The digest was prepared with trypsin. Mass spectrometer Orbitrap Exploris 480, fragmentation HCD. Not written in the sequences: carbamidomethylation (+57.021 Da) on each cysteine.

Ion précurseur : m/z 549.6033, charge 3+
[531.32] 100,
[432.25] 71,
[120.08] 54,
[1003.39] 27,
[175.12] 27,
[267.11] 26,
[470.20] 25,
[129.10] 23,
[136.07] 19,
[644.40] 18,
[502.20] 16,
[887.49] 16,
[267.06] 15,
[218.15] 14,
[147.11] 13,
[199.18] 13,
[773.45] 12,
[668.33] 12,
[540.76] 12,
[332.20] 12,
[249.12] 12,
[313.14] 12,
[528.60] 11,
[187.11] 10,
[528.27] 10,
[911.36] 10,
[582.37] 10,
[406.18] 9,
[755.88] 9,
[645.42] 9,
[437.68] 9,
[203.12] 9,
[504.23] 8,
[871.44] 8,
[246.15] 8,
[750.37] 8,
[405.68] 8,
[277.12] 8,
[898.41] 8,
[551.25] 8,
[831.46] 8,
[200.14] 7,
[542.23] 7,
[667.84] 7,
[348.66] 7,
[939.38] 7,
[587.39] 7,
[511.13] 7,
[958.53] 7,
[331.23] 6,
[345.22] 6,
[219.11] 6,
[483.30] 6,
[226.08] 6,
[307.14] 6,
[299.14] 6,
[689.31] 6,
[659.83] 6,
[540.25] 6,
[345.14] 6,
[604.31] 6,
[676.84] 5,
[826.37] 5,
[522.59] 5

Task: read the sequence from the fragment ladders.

A neutral mass of 1645.788 Da follows from the precursor at m/z 549.6033 with charge 3+.

y series, C-terminal end first, starting from the mass of water plus a proton (19.018):
y1 175.12: +156.10 = R
y2 246.15: +71.03 = A
y3 345.22: +99.07 = V
y4 432.25: +87.03 = S
y5 531.32: +99.07 = V
y6 644.40: +113.08 = L/I
y7 773.45: +129.05 = E
y8 887.49: +114.04 = N
y9 958.53: +71.04 = A
Delta mass, final y ion to intact peptide (MH+): 688.27 = a stretch that the mass alone does not identify

That gives {688.27}ANELVSVAR; these steps do not settle the rest. L stands for leucine or isoleucine, which have the same mass.

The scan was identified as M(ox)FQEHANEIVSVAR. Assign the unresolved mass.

688.27 = M(ox)FQEH (calculated 688.264)
The whole peptide comes to 1645.788 Da, against 1645.788 measured.

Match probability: 99%
Fragment matches: 175.12 [y1 +R]; 246.15 [y2 +A]; 345.22 [y3 +V]; 432.25 [y4 +S]; 531.32 [y5 +V]; 644.40 [y6 +I]; 773.45 [y7 +E]; 887.49 [y8 +N]; 958.53 [y9 +A]; 676.84 [y12^2+ +QEH]; 750.37 [y13^2+ +F]; 345.14 [b5^2+]; 437.68 [b7^2+ +AN]; 1003.39 [b8 +E]; 502.20 [b8^2+]; 667.84 [y12-H2O^2+]; 668.33 [y12-NH3^2+]; 939.38 [b8-CH4SO]; 267.11 [a2]; 528.27 [precursor-CH4SO^3+]; 187.11 [VS internal]; 542.23 [FQEH internal]; 120.08 [Imm-F]; 528.60 [precursor-CH4SO^3+ isotope]